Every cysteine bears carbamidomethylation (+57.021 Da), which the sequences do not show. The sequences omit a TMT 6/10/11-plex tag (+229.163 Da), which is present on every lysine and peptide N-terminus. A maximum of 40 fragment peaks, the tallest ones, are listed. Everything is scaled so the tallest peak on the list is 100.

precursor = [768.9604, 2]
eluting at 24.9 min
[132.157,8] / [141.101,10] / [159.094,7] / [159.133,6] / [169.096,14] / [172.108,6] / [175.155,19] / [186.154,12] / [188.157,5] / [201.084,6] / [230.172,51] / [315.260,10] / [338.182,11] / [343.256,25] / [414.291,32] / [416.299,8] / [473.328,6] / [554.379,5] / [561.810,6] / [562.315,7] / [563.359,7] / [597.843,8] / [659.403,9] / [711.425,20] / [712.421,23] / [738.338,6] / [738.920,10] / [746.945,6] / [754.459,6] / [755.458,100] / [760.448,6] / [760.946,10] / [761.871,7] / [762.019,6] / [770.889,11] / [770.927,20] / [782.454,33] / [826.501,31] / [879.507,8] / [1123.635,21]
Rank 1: LAPAEAPPGQK (very strong)
Mods: only the fixed ones | Molecular formula: C64[13C]8H119N15[15N]2O19 | Mass error: -1.0 ppm | Explained intensity: 64% | Stretches of unproven order: P3-E5, P8-K11
What each peak is:
[132.157,8] (unassigned) / [141.101,10] (int(AP-CO)) / [159.094,7] (unassigned) / [159.133,6] (unassigned) / [169.096,14] (int(AP)) / [172.108,6] (unassigned) / [175.155,19] (unassigned) / [186.154,12] (unassigned) / [188.157,5] (unassigned) / [201.084,6] (unassigned) / [230.172,51] (tag ion) / [315.260,10] (a1) / [338.182,11] (unassigned) / [343.256,25] (b1) / [414.291,32] (b2) / [416.299,8] (unassigned) / [473.328,6] (unassigned) / [554.379,5] (unassigned) / [561.810,6] (unassigned) / [562.315,7] (y9(2+)) / [563.359,7] (unassigned) / [597.843,8] (y10(2+)) / [659.403,9] (unassigned) / [711.425,20] (b5) / [712.421,23] (unassigned) / [738.338,6] (unassigned) / [738.920,10] (unassigned) / [746.945,6] (unassigned) / [754.459,6] (unassigned) / [755.458,100] (y5) / [760.448,6] (p-NH3(2+)) / [760.946,10] (p-NH3(2+) M+1) / [761.871,7] (unassigned) / [762.019,6] (unassigned) / [770.889,11] (unassigned) / [770.927,20] (unassigned) / [782.454,33] (b6) / [826.501,31] (y6) / [879.507,8] (b7) / [1123.635,21] (y9)

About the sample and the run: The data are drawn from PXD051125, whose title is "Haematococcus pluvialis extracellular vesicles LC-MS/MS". The study profiles the proteins of extracellular vesicles isolated from the culture medium of the microalga Haematococcus pluvialis at three growth stages (green vegetative motile, green nonmotile, red nonmotile cyst), grown under high light and sodium acetate stress. Two biological replicates per stage were TMT-labelled, pooled, and fractionated by HPLC before LC-MS/MS. The enzyme used for digestion was trypsin.